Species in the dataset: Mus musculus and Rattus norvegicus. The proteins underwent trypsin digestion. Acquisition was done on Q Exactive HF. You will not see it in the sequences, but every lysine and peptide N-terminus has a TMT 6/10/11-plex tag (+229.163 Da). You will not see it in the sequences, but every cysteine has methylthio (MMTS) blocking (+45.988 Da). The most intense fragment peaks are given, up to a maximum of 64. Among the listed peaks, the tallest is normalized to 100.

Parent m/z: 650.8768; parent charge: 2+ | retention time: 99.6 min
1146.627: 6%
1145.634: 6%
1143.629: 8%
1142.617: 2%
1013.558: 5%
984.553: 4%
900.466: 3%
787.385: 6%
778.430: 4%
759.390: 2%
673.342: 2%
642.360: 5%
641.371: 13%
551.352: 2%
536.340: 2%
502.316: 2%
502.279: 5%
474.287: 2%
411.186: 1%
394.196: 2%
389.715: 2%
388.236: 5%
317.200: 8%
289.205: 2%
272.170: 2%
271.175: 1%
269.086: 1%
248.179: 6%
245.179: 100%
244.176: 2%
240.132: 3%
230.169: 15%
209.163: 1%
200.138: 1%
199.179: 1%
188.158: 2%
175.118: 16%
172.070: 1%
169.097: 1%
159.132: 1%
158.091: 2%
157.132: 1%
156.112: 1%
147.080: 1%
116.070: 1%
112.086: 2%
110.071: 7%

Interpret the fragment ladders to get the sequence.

Taking the precursor at m/z 650.8768 with its charge of 2+, we get a neutral mass of 1299.739 Da.

b ladder (N-terminus first), start = proton (1.007):
b1 317.200: +316.193 = S with the terminal +229.16
b2 388.236: +71.036 = A
b3 502.279: +114.043 = N
b5 673.342: +171.063 = possibly G + N
b6 787.385: +114.043 = N
b7 900.466: +113.081 = L/I
b8 1013.558: +113.092 = L/I
Remainder from the last b ion to MH+ minus water: 269.18 = possibly L/I + R

From these steps alone: SAN[171.063]NLL[269.18]. L is written for L/I.

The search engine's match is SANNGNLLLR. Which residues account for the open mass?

171.063 = NG (calculated 171.064)
269.18 = LR (calculated 269.185)
Total: 1299.746 Da calculated, 1299.739 Da from the precursor.

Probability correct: 0.99
Fragment matches:
- imm. R-NH3, 112.086
- y1-NH3, 158.091
- y1, 175.118
- tag ion, 230.169
- y2-NH3, 271.175
- a1, 289.205
- b1, 317.200
- b2, 388.236
- a3, 474.287
- b3, 502.279
- precursor-NH3++, 642.360
- b5, 673.342
- a6, 759.390
- b6, 787.385
- b7, 900.466
- y9, 984.553
- b8, 1013.558